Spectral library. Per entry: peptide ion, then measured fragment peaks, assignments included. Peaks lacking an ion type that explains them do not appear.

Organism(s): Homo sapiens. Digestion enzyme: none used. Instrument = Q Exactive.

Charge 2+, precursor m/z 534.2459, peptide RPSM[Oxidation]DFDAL
132.102 [24%][y1+] 159.075 [2%][int(DA-CO)] 187.071 [3%][int(DA)] 203.139 [11%][y2+] 235.106 [1%][int(DF-CO)]
254.161 [10%][b2+] 263.102 [3%][int(DF)] 302.130 [3%][b5++] 341.191 [1%][b3+] 424.172 [1%][b7-H2O++]
459.689 [1%][b8-H2O++] 488.227 [5%][b4+] 539.257 [5%][b5-CH4SO+] 603.255 [31%][b5+] 686.324 [2%][b6-CH4SO+]
750.324 [9%][b6+] 801.352 [40%][b7-CH4SO+] 847.333 [3%][b7-H2O+] 865.349 [100%][b7+] 872.389 [19%][b8-CH4SO+]
918.370 [3%][b8-H2O+] 936.385 [42%][b8+]
P(correct): 99%

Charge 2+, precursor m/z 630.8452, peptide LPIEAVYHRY
136.076 [3%][Imm-Y] 183.149 [34%][a2+] 211.144 [32%][b2+] 215.140 [2%][int(IE-CO)] 243.134 [2%][int(IE)]
314.171 [2%][int(IEA)] 324.228 [3%][b3+] 338.182 [6%][y2+] 340.187 [13%][int(PIE)] 411.223 [10%][int(PIEA)]
453.271 [7%][b4+] 460.225 [3%][y7-H2O++] 475.243 [11%][y3+] 510.292 [5%][int(PIEAV)] 524.306 [4%][b5+]
623.374 [2%][b6+] 638.305 [33%][y4+] 737.373 [28%][y5+] 791.376 [2%][y6-NH3+] 808.410 [53%][y6+]
919.443 [4%][y7-H2O+] 937.453 [100%][y7+] 1033.512 [2%][y8-NH3+] 1050.541 [80%][y8+] 1147.592 [95%][y9+]
P(correct): 99%

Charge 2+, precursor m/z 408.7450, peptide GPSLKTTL
127.087 [91%][a2+] 132.102 [28%][y1+] 155.081 [58%][b2+] 185.092 [7%][int(PS)] 203.102 [6%][int(TT)]
224.104 [8%][b3-H2O+] 233.149 [15%][y2+] 242.113 [14%][b3+] 242.186 [9%][int(LK)] 283.671 [4%][b6-H2O++]
298.176 [4%][int(PSL)] 311.208 [10%][int(SLK-H2O)] 322.703 [4%][y6-H2O++] 327.201 [6%][a4+] 329.217 [11%][int(SLK)]
331.195 [5%][int(KTT)] 334.194 [10%][y3+] 355.198 [5%][b4+] 399.737 [9%][parent-H2O++] 426.268 [6%][int(PSLK)]
430.266 [22%][int(SLKT)] 444.282 [8%][y4-H2O+] 462.293 [51%][y4+] 575.375 [27%][y5+] 644.397 [15%][y6-H2O+]
662.406 [100%][y6+] 667.372 [23%][b7-H2O+] 685.387 [17%][b7+] 759.457 [55%][y7+]
P(correct): 99%

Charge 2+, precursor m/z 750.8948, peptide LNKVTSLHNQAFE
120.080 [16%][Imm-F] 148.060 [12%][y1+] 228.135 [24%][b2+] 295.129 [38%][y2+] 339.201 [12%][b3-NH3+]
356.229 [29%][b3+] 437.285 [16%][b4-H2O+] 455.296 [54%][b4+] 637.330 [11%][y11++] 742.377 [18%][parent-NH3++]
745.334 [33%][y6+] 893.523 [20%][b8+] 945.437 [24%][y8+] 1029.463 [22%][y9-NH3+] 1046.491 [100%][y9+]
1128.530 [16%][y10-NH3+] 1145.561 [57%][y10+] 1178.663 [33%][a11+] 1189.628 [28%][b11-NH3+] 1206.661 [90%][b11+]
1273.647 [19%][y11+]
P(correct): 99%

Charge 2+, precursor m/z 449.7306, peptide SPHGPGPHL
132.102 [4%][y1+] 157.097 [6%][a2+] 185.092 [4%][b2+] 269.161 [6%][y2+] 304.140 [11%][b3-H2O+]
322.150 [4%][b3+] 349.159 [4%][int(HGPG)] 366.214 [3%][y3+] 384.178 [5%][b8++] 423.237 [3%][y4+]
446.215 [15%][int(PHGPG)] 520.287 [17%][y5+] 577.309 [39%][y6+] 714.363 [100%][y7+] 811.416 [9%][y8+]
P(correct): 99%